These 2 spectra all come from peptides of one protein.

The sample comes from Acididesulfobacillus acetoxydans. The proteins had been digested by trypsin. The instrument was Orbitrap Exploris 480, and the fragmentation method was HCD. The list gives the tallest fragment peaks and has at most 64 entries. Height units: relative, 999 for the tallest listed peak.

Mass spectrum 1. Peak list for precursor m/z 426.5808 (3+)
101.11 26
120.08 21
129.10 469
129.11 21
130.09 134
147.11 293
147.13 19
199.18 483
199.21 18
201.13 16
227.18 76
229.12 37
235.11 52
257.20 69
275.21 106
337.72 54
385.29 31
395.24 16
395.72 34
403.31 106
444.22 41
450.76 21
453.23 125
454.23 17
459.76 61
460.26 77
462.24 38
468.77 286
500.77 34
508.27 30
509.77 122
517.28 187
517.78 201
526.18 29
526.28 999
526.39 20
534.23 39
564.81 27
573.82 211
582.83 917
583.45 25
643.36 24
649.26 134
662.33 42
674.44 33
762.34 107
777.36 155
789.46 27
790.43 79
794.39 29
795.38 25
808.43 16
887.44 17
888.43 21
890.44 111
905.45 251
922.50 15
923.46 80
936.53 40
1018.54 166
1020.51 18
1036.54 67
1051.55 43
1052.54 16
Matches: {"IIDFDRDKKK": "confident"}
Interpreted peaks:
101.11 → K immonium
120.08 → F immonium
129.10 → y1-H2O
129.11 → R immonium
130.09 → y1-NH3
147.11 → y1
199.18 → a2
201.13 → int ID-CO
227.18 → b2
229.12 → int ID
257.20 → y2-H2O
275.21 → y2
337.72 → y5 2+
385.29 → y3-H2O
395.24 → y6 2+
403.31 → y3
459.76 → y7-H2O 2+
460.26 → y7-NH3 2+
468.77 → y7 2+
517.28 → y8-H2O 2+
517.78 → y8-NH3 2+
526.28 → y8 2+
534.23 → int DFDR
573.82 → y9-H2O 2+
582.83 → y9 2+
674.44 → y5
789.46 → y6
936.53 → y7
1051.55 → y8

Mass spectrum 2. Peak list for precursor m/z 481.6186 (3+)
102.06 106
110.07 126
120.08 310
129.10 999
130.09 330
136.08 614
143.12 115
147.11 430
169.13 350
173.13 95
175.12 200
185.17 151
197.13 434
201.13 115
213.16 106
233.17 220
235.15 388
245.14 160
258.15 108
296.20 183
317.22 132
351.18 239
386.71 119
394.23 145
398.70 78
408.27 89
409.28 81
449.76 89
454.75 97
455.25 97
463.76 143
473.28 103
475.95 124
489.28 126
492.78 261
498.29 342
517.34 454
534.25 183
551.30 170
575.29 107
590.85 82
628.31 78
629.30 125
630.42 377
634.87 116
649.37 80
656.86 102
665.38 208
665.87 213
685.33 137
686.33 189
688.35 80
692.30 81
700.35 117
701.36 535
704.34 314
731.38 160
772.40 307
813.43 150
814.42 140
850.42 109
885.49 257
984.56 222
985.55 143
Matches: {"IDRENGKISLGLK": "confident"}
Interpreted peaks:
102.06 → E immonium
129.10 → y1-H2O
130.09 → y1-NH3
147.11 → y1
201.13 → a2
258.15 → int SLG
317.22 → y3
398.70 → b7-NH3 2+
408.27 → y8 2+
454.75 → b8-H2O 2+
455.25 → b8-NH3 2+
463.76 → b8 2+
475.95 → precursor-NH3 3+
517.34 → y5
628.31 → b5
630.42 → y6
656.86 → y12-NH3 2+
665.38 → y12 2+
685.33 → b6
813.43 → b7

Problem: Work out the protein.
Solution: 4-hydroxy-3-methylbut-2-enyl diphosphate reductase (ispH, A0A8S0WGN4).

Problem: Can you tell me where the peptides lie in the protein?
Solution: IIDFDRDKKK (462-471), IDRENGKISLGLK (554-566).

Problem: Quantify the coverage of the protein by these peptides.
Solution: That is 23 of 692 residues, so 3%.